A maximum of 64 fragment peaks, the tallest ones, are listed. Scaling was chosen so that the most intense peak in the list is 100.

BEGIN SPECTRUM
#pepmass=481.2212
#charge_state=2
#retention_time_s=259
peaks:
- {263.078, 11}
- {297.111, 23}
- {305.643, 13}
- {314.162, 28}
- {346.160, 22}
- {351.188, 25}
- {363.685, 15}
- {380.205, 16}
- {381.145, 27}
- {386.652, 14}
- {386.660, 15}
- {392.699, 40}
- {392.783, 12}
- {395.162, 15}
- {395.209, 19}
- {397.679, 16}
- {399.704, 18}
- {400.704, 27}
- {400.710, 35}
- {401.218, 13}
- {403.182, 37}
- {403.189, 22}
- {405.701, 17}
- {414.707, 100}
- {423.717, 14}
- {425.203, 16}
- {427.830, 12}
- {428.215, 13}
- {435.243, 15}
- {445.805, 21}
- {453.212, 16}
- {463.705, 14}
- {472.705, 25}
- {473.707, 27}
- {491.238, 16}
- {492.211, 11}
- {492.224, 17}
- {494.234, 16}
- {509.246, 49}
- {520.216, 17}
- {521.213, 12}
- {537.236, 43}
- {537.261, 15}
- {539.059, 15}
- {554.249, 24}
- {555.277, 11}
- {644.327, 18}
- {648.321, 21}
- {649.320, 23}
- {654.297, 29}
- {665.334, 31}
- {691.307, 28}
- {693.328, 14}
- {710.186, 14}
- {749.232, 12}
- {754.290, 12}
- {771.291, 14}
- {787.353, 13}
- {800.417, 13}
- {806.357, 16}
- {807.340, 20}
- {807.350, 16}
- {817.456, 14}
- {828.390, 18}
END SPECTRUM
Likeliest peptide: GVNHEKYD, high
Modified residues: none | Mass error: -2.4 ppm | Bond coverage: 6 of 7
Peaks accounted for: 297.111 y2, 425.203 y3, 554.249 y4, 691.307 y5, 346.160 y5²⁺, 403.182 y6²⁺, 537.236 b5, 665.334 b6, 828.390 b7, 414.707 b7²⁺, 787.353 y6-H2O, 520.216 b5-NH3, 648.321 b6-NH3, 405.701 b7-H2O²⁺, 509.246 a5, 472.705 p-NH3²⁺

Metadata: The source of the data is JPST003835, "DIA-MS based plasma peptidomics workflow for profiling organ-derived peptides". Sample from Mus musculus. The sample: material: liver; extract: endogenous peptide extract. The peptides were measured without protease digestion. Run on timsTOF HT.